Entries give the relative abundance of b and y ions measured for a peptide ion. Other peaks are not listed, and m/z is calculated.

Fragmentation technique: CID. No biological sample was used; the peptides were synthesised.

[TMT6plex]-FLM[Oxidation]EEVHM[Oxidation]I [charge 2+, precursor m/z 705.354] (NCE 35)
279.137,87 <y2>
377.239,14 <b1>
416.196,159 <y3>
490.323,29 <b2>
515.265,130 <y4>
566.289,594 <b7(2+)>
637.358,29 <b3>
639.807,1000 <b8(2+)>
644.307,29 <y5>
766.401,58 <b4>
895.443,304 <b5>
994.512,522 <b6>
1131.571,145 <b7>

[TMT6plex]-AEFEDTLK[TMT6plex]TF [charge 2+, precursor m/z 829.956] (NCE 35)
301.207,90 <b1>
430.250,280 <b2>
577.318,120 <b3>
624.392,250 <y3>
696.892,1000 <b8(2+)>
706.361,280 <b4>
737.476,140 <y4>
747.416,470 <b9(2+)>
838.524,640 <y5>
922.436,140 <b6>
953.551,270 <y6>
1035.520,180 <b7>
1082.593,190 <y7>
1229.661,320 <y8>
1358.704,170 <y9>

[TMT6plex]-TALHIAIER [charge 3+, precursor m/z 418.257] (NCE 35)
175.119,150 <y1>
301.187,20 <y5(2+)>
304.162,40 <y2>
326.703,1000 <b4(2+)>
331.218,20 <b1>
369.716,140 <y6(2+)>
383.245,270 <b5(2+)>
402.255,50 <b2>
475.305,40 <b7(2+)>
488.283,540 <y4>
515.339,400 <b3>
539.827,190 <b8(2+)>
601.367,320 <y5>
652.398,120 <b4>

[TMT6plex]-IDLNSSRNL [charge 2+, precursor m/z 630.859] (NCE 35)
343.254,143 <b1>
458.281,1000 <b2>
459.736,190 <y8(2+)>
489.278,48 <y4>
508.290,381 <b7(2+)>
565.312,286 <b8(2+)>
571.365,119 <b3>
576.310,95 <y5>
685.408,214 <b4>
690.353,167 <y6>
772.440,119 <b5>
803.437,905 <y7>
859.472,119 <b6>
918.464,310 <y8>

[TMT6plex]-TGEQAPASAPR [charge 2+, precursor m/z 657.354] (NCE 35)
272.172,170 <y2>
299.669,20 <y6(2+)>
331.218,240 <b1>
343.209,50 <y3>
388.239,90 <b2>
430.241,70 <y4>
463.738,10 <y9(2+)>
501.278,60 <y5>
517.282,740 <b3>
598.331,660 <y6>
645.341,560 <b4>
669.368,300 <y7>
716.378,1000 <b5>
797.426,660 <y8>
813.430,60 <b6>
884.468,210 <b7>
926.469,90 <y9>
971.500,290 <b8>
983.490,590 <y10>
1042.537,800 <b9>
1139.589,120 <b10>

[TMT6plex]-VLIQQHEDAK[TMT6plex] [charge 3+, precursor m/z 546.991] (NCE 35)
329.239,70 <b1>
376.276,270 <y1>
414.724,660 <y5(2+)>
442.323,200 <b2>
447.313,650 <y2>
474.795,770 <b6(2+)>
478.754,10 <y6(2+)>
539.316,570 <b7(2+)>
555.407,240 <b3>
562.340,980 <y3>
596.830,690 <b8(2+)>
599.325,30 <y8(2+)>
632.348,140 <b9(2+)>
655.867,60 <y9(2+)>
683.465,370 <b4>
691.382,1000 <y4>
811.524,720 <b5>
828.441,190 <y5>
948.583,10 <b6>
956.500,10 <y6>

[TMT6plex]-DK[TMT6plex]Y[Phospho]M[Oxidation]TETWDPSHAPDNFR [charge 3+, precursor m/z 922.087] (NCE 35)
345.197,50 <b1>
360.177,10 <y6(2+)>
428.707,30 <y7(2+)>
436.230,140 <y3>
472.223,10 <y8(2+)>
473.246,10 <b3(2+)>
520.749,90 <y9(2+)>
546.764,20 <b4(2+)>
551.257,10 <y4>
578.263,10 <y10(2+)>
648.310,220 <y5>
661.809,50 <b6(2+)>
671.302,50 <y11(2+)>
702.455,20 <b2>
712.333,80 <b7(2+)>
719.347,130 <y6>
721.826,60 <y12(2+)>
786.347,20 <y13(2+)>
805.372,50 <b8(2+)>
836.871,30 <y14(2+)>
856.406,90 <y7>
862.886,1000 <b9(2+)>
910.389,100 <y15(2+)>
943.438,30 <y8>
945.485,20 <b3>
954.928,10 <b11(2+)>
1023.458,120 <b12(2+)>
1031.904,10 <y16(2+)>
1040.491,720 <y9>
1058.976,130 <b13(2+)>
1107.503,10 <b14(2+)>
1155.518,100 <y10>
1165.016,140 <b15(2+)>
1210.533,40 <y17(2+)>
1222.037,10 <b16(2+)>
1295.572,30 <b17(2+)>
1322.610,20 <b6>
1341.597,30 <y11>
1442.645,20 <y12>
1724.764,50 <b9>

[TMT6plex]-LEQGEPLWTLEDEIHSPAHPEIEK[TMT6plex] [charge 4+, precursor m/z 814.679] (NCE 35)
253.163,10 <y2(2+)>
343.254,50 <b1>
374.226,10 <y4(2+)>
376.276,210 <y1>
422.753,560 <y5(2+)>
458.584,40 <y10(3+)>
472.297,90 <b2>
491.282,90 <y6(2+)>
496.279,30 <y11(3+)>
505.318,240 <y2>
539.293,60 <y12(3+)>
575.327,530 <y8(2+)>
577.635,110 <y13(3+)>
600.355,90 <b3>
618.402,730 <y3>
620.649,120 <y14(3+)>
657.377,100 <b4>
658.344,180 <y15(3+)>
687.372,750 <y10(2+)>
692.027,160 <y16(3+)>
743.914,180 <y11(2+)>
747.445,140 <y4>
754.053,340 <y17(3+)>
786.419,1000 <b5>
791.748,110 <y18(3+)>
804.739,110 <b19(3+)>
808.436,20 <y12(2+)>
824.099,60 <y19(3+)>
837.090,50 <b20(3+)>
844.498,840 <y5>
865.949,470 <y13(2+)>
867.113,150 <y20(3+)>
880.104,190 <b21(3+)>
883.472,30 <b6>
917.799,70 <b22(3+)>
928.806,20 <y22(3+)>
930.470,690 <y14(2+)>
960.813,120 <b23(3+)>
971.820,20 <y23(3+)>
981.557,40 <y6>
987.013,410 <y15(2+)>
996.556,610 <b7>
1010.515,290 <b15(2+)>
1037.536,230 <y16(2+)>
1052.594,10 <y7>
1054.031,570 <b16(2+)>
1102.557,120 <b17(2+)>
1130.576,270 <y17(2+)>
1138.076,160 <b18(2+)>
1149.646,130 <y8>
1182.636,190 <b8>
1187.118,60 <y18(2+)>
1206.605,740 <b19(2+)>
1235.644,50 <y19(2+)>
1236.679,60 <y9>
1283.683,80 <b9>
1373.737,10 <y10>
1396.767,30 <b10>
1525.810,20 <b11>
1640.837,30 <b12>
1769.880,10 <b13>
1882.964,30 <b14>

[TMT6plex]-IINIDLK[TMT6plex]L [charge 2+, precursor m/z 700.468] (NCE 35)
343.254,350 <b1>
415.781,20 <y5(2+)>
456.338,210 <b2>
472.803,40 <y6(2+)>
489.360,180 <y2>
529.345,10 <y7(2+)>
570.381,460 <b3>
602.444,1000 <y3>
634.921,950 <b7(2+)>
683.465,440 <b4>
717.471,190 <y4>
798.492,850 <b5>
830.555,120 <y5>
911.576,90 <b6>
944.598,320 <y6>
1057.682,450 <y7>

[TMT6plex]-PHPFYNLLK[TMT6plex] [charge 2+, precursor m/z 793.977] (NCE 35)
376.276,210 <y1>
436.237,310 <b5(2+)>
464.282,400 <b2>
489.360,110 <y2>
493.258,30 <b6(2+)>
549.800,20 <b7(2+)>
561.335,20 <b3>
562.339,10 <y7(2+)>
602.444,70 <y3>
606.342,30 <b8(2+)>
708.403,90 <b4>
716.487,270 <y4>
871.466,80 <b5>
879.550,120 <y5>
985.509,80 <b6>
1026.619,80 <y6>
1098.593,90 <b7>
1123.671,1000 <y7>
1211.677,160 <b8>
1260.730,60 <y8>

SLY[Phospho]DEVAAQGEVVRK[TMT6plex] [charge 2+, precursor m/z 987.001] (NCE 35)
376.276,390 <y1>
444.153,110 <b3>
522.822,80 <y7(2+)>
532.377,160 <y2>
558.340,150 <y8(2+)>
559.180,80 <b4>
593.859,320 <y9(2+)>
631.445,130 <y3>
643.393,300 <y10(2+)>
688.223,100 <b5>
707.914,1000 <y11(2+)>
730.514,210 <y4>
765.428,170 <y12(2+)>
787.291,80 <b6>
799.367,160 <b14(2+)>
858.328,110 <b7>
859.556,120 <y5>
886.943,120 <y13(2+)>
916.578,530 <y6>
929.365,700 <b8>
943.485,430 <y14(2+)>
1044.636,220 <y7>
1057.424,50 <b9>
1114.445,40 <b10>
1115.673,290 <y8>
1186.711,290 <y9>
1243.488,70 <b11>
1285.779,70 <y10>
1342.556,30 <b12>
1414.822,20 <y11>
1441.625,20 <b13>
1529.849,20 <y12>
1597.726,120 <b14>